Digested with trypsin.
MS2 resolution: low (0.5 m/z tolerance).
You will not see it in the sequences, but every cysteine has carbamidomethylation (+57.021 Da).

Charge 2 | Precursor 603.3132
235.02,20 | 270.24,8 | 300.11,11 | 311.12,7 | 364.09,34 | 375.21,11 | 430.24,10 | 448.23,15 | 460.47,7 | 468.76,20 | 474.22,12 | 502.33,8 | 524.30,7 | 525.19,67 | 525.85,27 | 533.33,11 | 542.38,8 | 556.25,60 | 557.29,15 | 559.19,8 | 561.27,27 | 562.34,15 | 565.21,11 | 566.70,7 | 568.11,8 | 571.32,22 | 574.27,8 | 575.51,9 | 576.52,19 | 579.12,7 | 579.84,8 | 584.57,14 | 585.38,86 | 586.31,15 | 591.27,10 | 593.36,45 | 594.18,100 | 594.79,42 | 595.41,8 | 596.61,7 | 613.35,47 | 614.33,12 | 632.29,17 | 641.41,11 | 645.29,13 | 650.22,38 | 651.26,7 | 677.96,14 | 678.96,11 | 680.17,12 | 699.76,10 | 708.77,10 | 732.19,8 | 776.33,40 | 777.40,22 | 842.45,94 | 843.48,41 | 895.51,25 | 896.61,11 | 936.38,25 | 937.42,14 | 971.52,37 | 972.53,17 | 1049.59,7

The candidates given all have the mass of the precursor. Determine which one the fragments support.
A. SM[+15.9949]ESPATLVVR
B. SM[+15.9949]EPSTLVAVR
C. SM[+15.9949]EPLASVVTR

C - SM[+15.9949]EPLASVVTR. Totals of matched b and y ions: 4 for A, 5 for B and 11 for C.

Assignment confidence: 0.99
Peak annotations: 375.21 y3, 474.22 y4, 561.27 y5, 632.29 y6, 842.45 y8, 971.52 y9, 235.02 b2, 364.09 b3, 574.27 b5, 645.29 b6, 732.19 b7, 556.25 b5-18, 594.18 prec-18^2, 557.29 b5-18 M+1, 843.48 y8 M+1, 972.53 y9 M+1